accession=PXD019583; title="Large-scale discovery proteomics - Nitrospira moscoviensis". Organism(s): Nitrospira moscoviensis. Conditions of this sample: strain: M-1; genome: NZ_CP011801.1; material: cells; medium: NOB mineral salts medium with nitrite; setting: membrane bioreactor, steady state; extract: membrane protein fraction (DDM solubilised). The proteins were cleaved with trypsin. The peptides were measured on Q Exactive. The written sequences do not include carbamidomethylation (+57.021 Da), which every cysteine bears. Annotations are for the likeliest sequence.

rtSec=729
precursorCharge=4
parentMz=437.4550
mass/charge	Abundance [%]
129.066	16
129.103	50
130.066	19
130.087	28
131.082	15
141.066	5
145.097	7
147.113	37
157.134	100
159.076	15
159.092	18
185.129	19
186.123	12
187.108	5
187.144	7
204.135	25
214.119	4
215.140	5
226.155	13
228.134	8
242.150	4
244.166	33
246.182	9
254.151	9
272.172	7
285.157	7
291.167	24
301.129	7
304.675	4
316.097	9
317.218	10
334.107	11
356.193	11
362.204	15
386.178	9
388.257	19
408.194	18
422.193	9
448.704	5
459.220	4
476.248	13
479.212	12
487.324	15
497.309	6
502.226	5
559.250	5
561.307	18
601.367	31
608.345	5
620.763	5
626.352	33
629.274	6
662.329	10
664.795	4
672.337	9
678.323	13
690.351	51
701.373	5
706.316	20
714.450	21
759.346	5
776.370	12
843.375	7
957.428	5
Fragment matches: 147.113 y1+ +K; 204.135 y2+ +G; 291.167 y3+ +S; 362.204 y4+ +A; 476.248 y5+ +N; 662.329 y6+ +W; 776.370 y7+ +N; 759.346 y13++; 129.066 b2+ +GA; 129.103 y1-H2O+; 130.087 y1-NH3+; 186.123 y2-H2O+; 187.108 y2-NH3+; 459.220 y5-NH3+; 448.704 y8-NH3++; 502.226 TERD internal; 159.092 immonium W
ID: GATERDGFHNWNASGK (high)
Chemical formula: C74H107N25O25; Precursor mass error: +2.2 ppm; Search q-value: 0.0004; Protein: Putative Vitamin B12 transporter BtuB (NITMOv2_1830, A0A0K2GBC1); Protein positions: 222-237; Organism: Nitrospira moscoviensis
Likely interfering peptide: GTLNVAAVK/2 at m/z 436.76, with 159.076 b2+; 246.182 y2+; 317.218 y3+; 388.257 y4+; 487.324 y5+; 601.367 y6+; 714.450 y7+